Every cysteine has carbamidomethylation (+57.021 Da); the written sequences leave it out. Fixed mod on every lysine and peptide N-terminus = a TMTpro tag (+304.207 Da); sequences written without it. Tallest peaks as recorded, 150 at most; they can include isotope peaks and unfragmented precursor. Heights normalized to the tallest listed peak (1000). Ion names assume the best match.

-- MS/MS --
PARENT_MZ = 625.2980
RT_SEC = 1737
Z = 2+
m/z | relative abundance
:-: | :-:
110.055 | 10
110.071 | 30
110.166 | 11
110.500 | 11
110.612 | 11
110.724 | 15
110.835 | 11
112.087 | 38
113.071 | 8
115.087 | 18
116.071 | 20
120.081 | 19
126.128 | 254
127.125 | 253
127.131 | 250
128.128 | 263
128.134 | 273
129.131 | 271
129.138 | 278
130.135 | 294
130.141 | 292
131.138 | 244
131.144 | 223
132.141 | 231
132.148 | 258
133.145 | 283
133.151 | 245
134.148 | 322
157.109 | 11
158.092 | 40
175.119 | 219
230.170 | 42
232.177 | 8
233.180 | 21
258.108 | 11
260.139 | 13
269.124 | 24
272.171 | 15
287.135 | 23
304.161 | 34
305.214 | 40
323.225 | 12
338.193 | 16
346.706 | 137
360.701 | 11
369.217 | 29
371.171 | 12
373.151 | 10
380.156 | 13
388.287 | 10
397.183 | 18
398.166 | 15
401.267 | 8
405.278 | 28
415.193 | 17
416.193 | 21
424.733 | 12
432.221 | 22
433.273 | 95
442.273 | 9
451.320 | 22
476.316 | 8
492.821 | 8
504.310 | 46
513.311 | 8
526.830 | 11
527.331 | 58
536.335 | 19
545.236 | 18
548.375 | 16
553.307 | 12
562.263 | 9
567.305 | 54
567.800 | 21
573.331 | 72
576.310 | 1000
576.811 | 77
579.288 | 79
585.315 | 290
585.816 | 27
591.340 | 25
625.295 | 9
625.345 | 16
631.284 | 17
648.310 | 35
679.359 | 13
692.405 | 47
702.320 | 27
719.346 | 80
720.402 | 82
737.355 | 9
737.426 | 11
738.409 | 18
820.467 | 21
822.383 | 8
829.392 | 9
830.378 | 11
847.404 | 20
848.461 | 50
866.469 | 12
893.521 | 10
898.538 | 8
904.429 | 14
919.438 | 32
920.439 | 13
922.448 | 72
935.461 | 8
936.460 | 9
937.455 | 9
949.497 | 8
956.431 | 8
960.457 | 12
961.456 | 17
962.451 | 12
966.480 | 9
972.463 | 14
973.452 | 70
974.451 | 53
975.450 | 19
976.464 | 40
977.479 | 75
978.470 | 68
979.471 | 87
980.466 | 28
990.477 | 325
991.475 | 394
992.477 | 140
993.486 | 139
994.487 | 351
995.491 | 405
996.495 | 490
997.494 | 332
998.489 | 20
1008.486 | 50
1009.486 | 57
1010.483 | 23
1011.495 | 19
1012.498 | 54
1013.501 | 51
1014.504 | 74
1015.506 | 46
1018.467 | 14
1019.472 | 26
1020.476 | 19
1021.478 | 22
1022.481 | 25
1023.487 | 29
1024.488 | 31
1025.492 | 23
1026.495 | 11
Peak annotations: y_1 +R = 175.12 | y_2 +E = 304.16 | y_3 +Q = 432.22 | y_4 +F = 579.29 | b_1 +Q = 433.27 | b_2 +A = 504.31 | y_1-18 = 157.11 | y_1-17 = 158.09 | y_2-17 = 287.14 | y_3-17 = 415.19 | y_4-17 = 562.26 | y_5-98 = 648.31 | y_6-98 = 719.35 | b_3-98 = 573.33 | b_4-98 = 720.40 | b_5-98 = 848.46 | a_1 = 405.28 | a_2 = 476.32 | parent-98^2 = 576.31 | parent^2 = 625.30 | immonium R-17 = 112.09 | immonium F = 120.08 | cleaved tag = 305.21 | tag reporter = 126.13 | tag reporter = 127.13 | tag reporter = 127.13 | tag reporter = 128.13 | tag reporter = 128.13 | tag reporter = 129.13 | tag reporter = 129.14 | tag reporter = 130.14 | tag reporter = 130.14 | tag reporter = 131.14 | tag reporter = 131.14 | tag reporter = 132.14 | tag reporter = 132.15 | tag reporter = 133.15 | tag reporter = 133.15 | tag reporter = 134.15 | parent-98^2+i = 576.81
Proposed peptide: QAS[+79.9663]FQER
Assignment confidence: 0.99
PTMs: phosphorylation on S3
Chemical formula: C44[13C]7H82N13[15N]2O19P
Share of listed intensity explained: 55%
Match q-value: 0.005
Neutral mass: 1248.581 Da
Order taken from the database: none

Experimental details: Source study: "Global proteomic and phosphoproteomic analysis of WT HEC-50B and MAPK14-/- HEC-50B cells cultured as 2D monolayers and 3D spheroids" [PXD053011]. The sample material stems from Homo sapiens. Cleaved with trypsin. Acquired on Orbitrap Exploris 480 with HCD.